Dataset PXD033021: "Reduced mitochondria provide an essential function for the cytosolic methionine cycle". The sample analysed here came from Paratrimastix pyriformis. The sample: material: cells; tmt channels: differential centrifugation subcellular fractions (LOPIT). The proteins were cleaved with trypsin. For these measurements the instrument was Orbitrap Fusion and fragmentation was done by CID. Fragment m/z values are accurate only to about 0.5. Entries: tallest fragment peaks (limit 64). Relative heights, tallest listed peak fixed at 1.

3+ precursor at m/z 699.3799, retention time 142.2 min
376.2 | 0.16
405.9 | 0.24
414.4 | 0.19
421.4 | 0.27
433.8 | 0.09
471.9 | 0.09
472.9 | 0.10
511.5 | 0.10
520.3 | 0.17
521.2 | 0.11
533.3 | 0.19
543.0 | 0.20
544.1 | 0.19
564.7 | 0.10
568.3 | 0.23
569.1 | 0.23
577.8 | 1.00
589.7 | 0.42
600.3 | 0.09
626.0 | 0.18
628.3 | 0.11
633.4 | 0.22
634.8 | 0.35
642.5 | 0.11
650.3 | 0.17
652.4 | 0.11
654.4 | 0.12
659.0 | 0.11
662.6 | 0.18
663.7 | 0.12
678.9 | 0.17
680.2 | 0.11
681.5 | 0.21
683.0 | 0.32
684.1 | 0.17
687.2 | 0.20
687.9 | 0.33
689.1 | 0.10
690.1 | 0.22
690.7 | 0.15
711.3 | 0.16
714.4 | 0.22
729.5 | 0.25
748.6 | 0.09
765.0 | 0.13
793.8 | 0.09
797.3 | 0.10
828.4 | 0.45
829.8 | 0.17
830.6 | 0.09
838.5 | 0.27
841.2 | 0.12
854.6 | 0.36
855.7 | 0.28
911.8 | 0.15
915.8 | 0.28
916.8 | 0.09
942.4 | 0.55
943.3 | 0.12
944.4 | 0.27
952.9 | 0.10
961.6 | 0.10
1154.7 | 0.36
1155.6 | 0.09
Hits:
1. (+229.16)-ALPMSVNPIM(+15.99)TQFFVR	confident, 99%
PTMs: a TMT 6/10/11-plex tag on the N-terminus and oxidation on M10 | Molecular formula: C93[13C]4H155N22[15N]O24S2 | Mass error: +0.8 ppm | Explained intensity: 41% | Bonds covered: 10 of 15 | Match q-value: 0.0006 | Protein match: Ribosome production factor 1 (PAPYR_6219, A0ABQ8UI52) | Precursor neutral mass: 2095.118 Da
Explained peaks: [(414.4, "b2"), (472.9, "y7++"), (511.5, "b3 or b8-H2O++"), (520.3, "b8++ or y8-H2O++"), (568.3, "y4"), (577.8, "y9++"), (634.8, "y10++"), (642.5, "b4"), (650.3, "b10++"), (711.3, "b5-H2O"), (729.5, "b5"), (765.0, "b12++"), (797.3, "y6"), (828.4, "b6"), (838.5, "b13++"), (942.4, "b7"), (943.3, "b7 iso1"), (944.4, "y7"), (961.6, "b15++"), (1154.7, "y9"), (1155.6, "y9 iso1")]